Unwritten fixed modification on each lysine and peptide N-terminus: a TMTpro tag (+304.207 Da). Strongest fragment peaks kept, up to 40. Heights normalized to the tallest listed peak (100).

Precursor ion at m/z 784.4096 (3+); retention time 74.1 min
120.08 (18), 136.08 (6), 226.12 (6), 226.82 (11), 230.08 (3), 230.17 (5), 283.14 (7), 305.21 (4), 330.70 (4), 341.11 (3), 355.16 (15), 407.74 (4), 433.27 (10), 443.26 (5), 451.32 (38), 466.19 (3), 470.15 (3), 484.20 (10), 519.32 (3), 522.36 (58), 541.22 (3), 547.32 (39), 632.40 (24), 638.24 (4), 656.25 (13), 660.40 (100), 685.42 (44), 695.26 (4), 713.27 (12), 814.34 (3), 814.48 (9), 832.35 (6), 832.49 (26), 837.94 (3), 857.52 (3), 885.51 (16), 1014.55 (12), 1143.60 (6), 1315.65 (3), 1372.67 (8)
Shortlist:
1) QNLPGAEEGDGFFYAK | near certain
Mods: only the fixed ones
Calculated mass: 2350.2091 Da
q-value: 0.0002
Precursor neutral mass: 2350.207 Da
Order not shown by the fragments: P4-G5, G9-D10
Ion assignments: 120.08 Imm-F, 136.08 Imm-Y, 226.12 internal-PGA, 230.08 internal-GDG, 305.21 tag ion, 355.16 internal-PGAE, 433.27 b(1), 451.32 y(1), 484.20 internal-PGAEE, 519.32 a(2), 522.36 y(2), 541.22 internal-PGAEEG, 547.32 b(2), 632.40 a(3), 660.40 b(3), 685.42 y(3), 814.48 b(5), 832.49 y(4), 857.52 a(6), 885.51 b(6), 1014.55 b(7), 1143.60 b(8), 1315.65 b(10), 1372.67 b(11)

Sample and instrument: Proteolysis: trypsin. The instrument was Orbitrap Fusion Lumos.